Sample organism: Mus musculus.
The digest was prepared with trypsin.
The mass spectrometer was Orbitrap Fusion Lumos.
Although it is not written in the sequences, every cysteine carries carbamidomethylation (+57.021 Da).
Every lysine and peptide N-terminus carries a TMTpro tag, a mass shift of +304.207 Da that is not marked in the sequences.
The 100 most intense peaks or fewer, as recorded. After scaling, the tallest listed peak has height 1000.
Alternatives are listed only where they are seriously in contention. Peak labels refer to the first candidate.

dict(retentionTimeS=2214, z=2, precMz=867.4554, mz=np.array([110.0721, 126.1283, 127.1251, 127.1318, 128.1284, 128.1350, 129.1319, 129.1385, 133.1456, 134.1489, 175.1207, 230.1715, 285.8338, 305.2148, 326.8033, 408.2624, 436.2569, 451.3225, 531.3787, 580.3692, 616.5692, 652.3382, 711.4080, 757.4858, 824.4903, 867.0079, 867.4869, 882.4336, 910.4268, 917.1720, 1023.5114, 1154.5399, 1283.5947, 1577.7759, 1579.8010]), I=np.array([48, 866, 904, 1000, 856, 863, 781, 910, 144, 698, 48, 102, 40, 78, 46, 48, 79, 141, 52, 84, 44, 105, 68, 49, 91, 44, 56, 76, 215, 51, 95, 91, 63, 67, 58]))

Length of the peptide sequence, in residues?
Length: 9 residues.

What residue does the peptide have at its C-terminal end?
Lysine, symbol K.

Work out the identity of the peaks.
127.13 is reporter, 129.14 is reporter, 127.13 is reporter, 126.13 is reporter, 128.14 is reporter, 128.13 is reporter, 129.13 is reporter, 134.15 is reporter, 910.43 is b_5, 133.15 is reporter, 451.32 is y_1, 652.34 is b_3, 1023.51 is b_6, 1154.54 is b_7, 824.49 is y_4, 580.37 is y_2, 436.26 is b_1, 305.21 is whole tag, 711.41 is y_3, 1283.59 is b_8, 408.26 is a_1

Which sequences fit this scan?
1. MTDEEIMEK	99%

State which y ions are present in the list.
y1, y2, y3 and y4.

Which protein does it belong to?
Serine/threonine-protein kinase PAK 2 (Pak2, Q8CIN4), residues 227 to 235.

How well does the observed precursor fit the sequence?
Compared with the calculated m/z (867.4509), the error amounts to +5.2 ppm.